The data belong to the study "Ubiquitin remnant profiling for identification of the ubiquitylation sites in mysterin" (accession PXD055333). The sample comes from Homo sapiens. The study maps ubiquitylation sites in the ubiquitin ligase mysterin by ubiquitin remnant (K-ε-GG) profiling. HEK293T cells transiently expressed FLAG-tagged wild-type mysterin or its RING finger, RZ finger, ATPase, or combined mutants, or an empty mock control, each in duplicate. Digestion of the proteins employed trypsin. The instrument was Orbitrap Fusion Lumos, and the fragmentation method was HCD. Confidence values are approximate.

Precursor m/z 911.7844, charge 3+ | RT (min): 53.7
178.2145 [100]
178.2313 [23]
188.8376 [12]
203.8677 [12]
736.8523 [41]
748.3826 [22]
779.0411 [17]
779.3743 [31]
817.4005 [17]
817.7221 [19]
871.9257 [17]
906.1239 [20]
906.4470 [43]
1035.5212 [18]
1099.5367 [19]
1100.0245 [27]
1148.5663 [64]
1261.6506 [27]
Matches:
  ALVDHENVISC[Carbamidomethyl]PHLGASTK[GG]EAQSR: fairly confident, 90%
Formula: C113H185N37O40S
Matched intensity: 39%
Cleavages seen: 5 of 23
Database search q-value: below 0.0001
Taxon: Homo sapiens
Order taken from the database: A1-H5, E6-N7, V8-C11, P12-H13, G15-R24
Matched peaks:
b13^2	736.8523
y13^2	748.3826
b7	779.3743
y19^2	1099.5367
y10	1148.5663
y11	1261.6506